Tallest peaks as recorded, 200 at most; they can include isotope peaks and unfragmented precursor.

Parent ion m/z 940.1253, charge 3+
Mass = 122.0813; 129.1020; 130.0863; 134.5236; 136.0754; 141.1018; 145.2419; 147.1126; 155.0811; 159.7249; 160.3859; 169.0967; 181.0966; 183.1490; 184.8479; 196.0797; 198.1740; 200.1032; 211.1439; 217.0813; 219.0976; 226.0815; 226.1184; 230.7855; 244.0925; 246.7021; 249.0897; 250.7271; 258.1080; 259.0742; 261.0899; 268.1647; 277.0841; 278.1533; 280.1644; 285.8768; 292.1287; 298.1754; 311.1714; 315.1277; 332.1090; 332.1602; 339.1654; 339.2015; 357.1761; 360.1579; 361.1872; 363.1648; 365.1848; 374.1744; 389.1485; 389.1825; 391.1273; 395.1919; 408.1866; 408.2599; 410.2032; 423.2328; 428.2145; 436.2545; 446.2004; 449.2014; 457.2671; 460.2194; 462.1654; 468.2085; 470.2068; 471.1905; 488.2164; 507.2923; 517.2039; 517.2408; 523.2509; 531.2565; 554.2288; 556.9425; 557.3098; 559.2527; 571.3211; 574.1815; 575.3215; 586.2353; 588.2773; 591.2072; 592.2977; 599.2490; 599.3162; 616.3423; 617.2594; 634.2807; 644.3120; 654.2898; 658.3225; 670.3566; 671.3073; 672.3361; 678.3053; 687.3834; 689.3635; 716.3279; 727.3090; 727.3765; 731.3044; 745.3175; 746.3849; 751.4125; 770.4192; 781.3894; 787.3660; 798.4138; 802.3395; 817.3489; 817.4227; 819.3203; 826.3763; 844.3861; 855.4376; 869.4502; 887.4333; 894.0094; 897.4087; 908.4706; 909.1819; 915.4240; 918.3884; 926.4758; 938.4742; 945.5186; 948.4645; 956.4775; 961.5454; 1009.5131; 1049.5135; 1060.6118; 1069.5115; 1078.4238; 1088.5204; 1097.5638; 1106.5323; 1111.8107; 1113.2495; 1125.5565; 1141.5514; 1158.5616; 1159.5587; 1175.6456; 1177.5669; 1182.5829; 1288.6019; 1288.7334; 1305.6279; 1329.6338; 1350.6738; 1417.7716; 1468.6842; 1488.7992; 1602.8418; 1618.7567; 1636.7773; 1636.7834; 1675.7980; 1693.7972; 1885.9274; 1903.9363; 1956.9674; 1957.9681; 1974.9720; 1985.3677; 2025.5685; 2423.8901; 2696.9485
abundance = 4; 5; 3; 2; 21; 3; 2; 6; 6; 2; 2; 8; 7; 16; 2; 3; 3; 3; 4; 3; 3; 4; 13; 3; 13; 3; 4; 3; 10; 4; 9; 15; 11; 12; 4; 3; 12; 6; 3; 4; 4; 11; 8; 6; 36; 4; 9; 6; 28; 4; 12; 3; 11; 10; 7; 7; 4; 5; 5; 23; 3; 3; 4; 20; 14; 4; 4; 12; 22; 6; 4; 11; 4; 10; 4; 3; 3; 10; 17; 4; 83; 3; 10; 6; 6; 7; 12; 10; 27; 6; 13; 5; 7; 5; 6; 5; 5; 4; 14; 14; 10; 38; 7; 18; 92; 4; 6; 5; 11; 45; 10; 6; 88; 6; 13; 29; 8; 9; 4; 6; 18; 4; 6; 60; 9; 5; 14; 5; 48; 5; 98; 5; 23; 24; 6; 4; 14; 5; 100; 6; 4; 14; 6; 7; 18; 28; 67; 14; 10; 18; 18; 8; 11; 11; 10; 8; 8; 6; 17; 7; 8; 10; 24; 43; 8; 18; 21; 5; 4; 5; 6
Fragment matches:
129.1020 → y1-H2O
130.0863 → y1-NH3
136.0754 → imm Y
141.1018 → int AP-CO
147.1126 → y1
155.0811 → int GP
169.0967 → int AP
183.1490 → int PL-CO
200.1032 → int QA
211.1439 → int PL
226.0815 → b2-H2O
226.1184 → int GPA
244.0925 → b2
258.1080 → int EQ
261.0899 → int ME
268.1647 → int VAP
278.1533 → y2
280.1644 → int PLS-H2O
292.1287 → int YQ
298.1754 → int PLS
332.1602 → int PAY
339.1654 → b3-H2O
339.2015 → int APLG
357.1761 → b3
360.1579 → int DIM
363.1648 → int AYQ
365.1848 → y3
374.1744 → int IME
389.1485 → int MEQ
389.1825 → int GPAY
428.2145 → int EQVA
436.2545 → int PLGPA
460.2194 → a4
470.2068 → b4-H2O
471.1905 → b4-NH3
488.2164 → b4
531.2565 → int PAYQA
557.3098 → y5-H2O
575.3215 → y5
588.2773 → int PAYQAG
599.2490 → b5-H2O
599.3162 → int PLGPAY
617.2594 → b5
644.3120 → y13-H2O^2
672.3361 → y6-NH3
689.3635 → y6
727.3090 → b6-H2O
745.3175 → b6
746.3849 → y7
817.4227 → y8
826.3763 → b7-H2O
844.3861 → b7
887.4333 → a8
897.4087 → b8-H2O
915.4240 → b8
948.4645 → y9
1049.5135 → y10
1088.5204 → y11-H2O
1097.5638 → a10
1106.5323 → y11
1125.5565 → b10
1159.5587 → y12-H2O
1177.5669 → y12
1182.5829 → b11
1288.6019 → y13-NH3
1305.6279 → y13
1350.6738 → b13
1468.6842 → y14
1618.7567 → y16-H2O
1636.7834 → y16
1675.7980 → y17-H2O
1693.7972 → y17
1885.9274 → y19-H2O
1903.9363 → y19
1956.9674 → y20-H2O
1957.9681 → y20-H2O M+1
1974.9720 → y20
Interpretation: QDIMEQVAPLGPAYQAGTMAGNPLSMK
Confidence: firm, 99%
Mass error: +1.5 ppm | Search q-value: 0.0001 | Source protein: Glutamate-1-semialdehyde 2,1-aminomutase 2 (hemL2, Q99T15) | Position in protein: 283-309 | Order not shown by the fragments: Q1-D2, P9-L10, P12-A13, P23-L24

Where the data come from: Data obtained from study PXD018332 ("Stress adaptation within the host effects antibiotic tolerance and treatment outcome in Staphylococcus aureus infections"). organism=Staphylococcus aureus. Sample details: extract: insoluble protein fraction, trypsin digest. The protease used was trypsin. Analysis was carried out on Q Exactive.